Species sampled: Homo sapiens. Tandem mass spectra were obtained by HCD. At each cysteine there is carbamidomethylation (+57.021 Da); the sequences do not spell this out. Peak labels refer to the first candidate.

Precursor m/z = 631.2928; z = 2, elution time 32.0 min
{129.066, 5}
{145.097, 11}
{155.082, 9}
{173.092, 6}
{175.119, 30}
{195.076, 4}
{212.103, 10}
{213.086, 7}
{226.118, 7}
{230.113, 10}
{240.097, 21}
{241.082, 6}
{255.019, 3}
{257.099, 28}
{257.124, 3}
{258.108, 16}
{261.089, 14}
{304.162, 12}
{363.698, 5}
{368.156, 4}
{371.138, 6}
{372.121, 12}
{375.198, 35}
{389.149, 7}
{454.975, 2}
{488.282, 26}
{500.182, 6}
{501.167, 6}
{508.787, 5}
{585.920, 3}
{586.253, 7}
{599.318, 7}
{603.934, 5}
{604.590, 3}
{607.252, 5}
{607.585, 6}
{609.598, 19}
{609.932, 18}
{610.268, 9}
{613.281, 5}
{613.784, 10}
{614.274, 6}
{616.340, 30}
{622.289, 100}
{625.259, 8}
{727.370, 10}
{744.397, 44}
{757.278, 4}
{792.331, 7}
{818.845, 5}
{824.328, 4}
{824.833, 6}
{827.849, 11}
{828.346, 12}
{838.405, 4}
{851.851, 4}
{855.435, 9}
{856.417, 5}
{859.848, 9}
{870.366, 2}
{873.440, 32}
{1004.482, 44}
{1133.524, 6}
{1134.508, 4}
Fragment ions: [(175.12, "y1 +R"), (304.16, "y2 +E"), (375.20, "y3 +A"), (488.28, "y4 +L"), (616.34, "y5 +Q"), (744.40, "y6 +Q"), (873.44, "y7 +E"), (1004.48, "y8 +M"), (1133.52, "y9 +E"), (258.11, "b2 +QE"), (389.15, "b3 +M"), (599.32, "y5-NH3"), (727.37, "y6-NH3"), (363.70, "y6-H2O²⁺"), (855.44, "y7-H2O"), (856.42, "y7-NH3"), (240.10, "b2-H2O"), (241.08, "b2-NH3"), (371.14, "b3-H2O"), (372.12, "b3-NH3"), (500.18, "b4-H2O"), (501.17, "b4-NH3"), (757.28, "b6-NH3"), (870.37, "b7-NH3"), (230.11, "a2"), (622.29, "precursor-H2O²⁺"), (257.12, "int QQ"), (261.09, "int EM")]
Call: QEMEQQLAER [99%]
Mods: none
Chemical formula: C50H84N16O20S
Mass error: -4.6 ppm
Bond coverage: 9 of 9
From protein: COP9 signalosome complex subunit 7b (COPS7B, Q9H9Q2)
Precursor neutral mass: 1260.571 Da
Order not shown by the fragments: none